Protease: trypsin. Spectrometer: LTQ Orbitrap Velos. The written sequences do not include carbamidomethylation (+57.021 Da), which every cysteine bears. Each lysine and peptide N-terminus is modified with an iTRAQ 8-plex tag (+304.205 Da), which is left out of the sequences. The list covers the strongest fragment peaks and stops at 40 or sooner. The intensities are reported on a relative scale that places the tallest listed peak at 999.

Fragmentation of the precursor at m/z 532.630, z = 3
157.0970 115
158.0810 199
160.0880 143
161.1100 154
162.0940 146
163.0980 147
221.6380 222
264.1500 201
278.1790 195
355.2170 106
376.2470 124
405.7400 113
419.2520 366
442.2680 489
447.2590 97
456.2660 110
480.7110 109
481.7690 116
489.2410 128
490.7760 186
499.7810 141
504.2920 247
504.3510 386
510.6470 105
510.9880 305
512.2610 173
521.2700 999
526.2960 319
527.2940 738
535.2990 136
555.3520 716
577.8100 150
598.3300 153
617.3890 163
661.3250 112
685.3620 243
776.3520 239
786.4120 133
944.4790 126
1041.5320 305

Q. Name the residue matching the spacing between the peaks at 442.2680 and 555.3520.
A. The gap equals 113.0840 and corresponds to leucine or isoleucine (L/I), which has a residue mass of 113.0841.

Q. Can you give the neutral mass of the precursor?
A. The m/z less the proton mass (1.00728), all multiplied by 3, is 1594.868 Da.

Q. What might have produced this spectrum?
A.
1. HLPGTTSAPSPAR: 0.99

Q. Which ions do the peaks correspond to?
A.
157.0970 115 ?
158.0810 199 ?
160.0880 143 ?
161.1100 154 ?
162.0940 146 ?
163.0980 147 ?
221.6380 222 b1²⁺
264.1500 201 y5²⁺
278.1790 195 b2²⁺
355.2170 106 b4²⁺
376.2470 124 ?
405.7400 113 b5²⁺
419.2520 366 ?
442.2680 489 b1
447.2590 97 b6-H2O²⁺
456.2660 110 b6²⁺
480.7110 109 ?
481.7690 116 ?
489.2410 128 ?
490.7760 186 b7-H2O²⁺
499.7810 141 b7²⁺
504.2920 247 ?
504.3510 386 ?
510.6470 105 ?
510.9880 305 ?
512.2610 173 y11-H2O²⁺
521.2700 999 y11²⁺
526.2960 319 b8-H2O²⁺
527.2940 738 y5
535.2990 136 b8²⁺
555.3520 716 b2
577.8100 150 y12²⁺
598.3300 153 y6
617.3890 163 ?
661.3250 112 ?
685.3620 243 y7
776.3520 239 ?
786.4120 133 y8
944.4790 126 y10
1041.5320 305 y11

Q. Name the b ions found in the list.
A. b1, b2, b4, b5, b6, b7 and b8.

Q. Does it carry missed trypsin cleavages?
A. Count: 0.

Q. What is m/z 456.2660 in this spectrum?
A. m/z 456.2660 corresponds to b6²⁺, i.e. the first 6 residues (HLPGTT), charge 2+.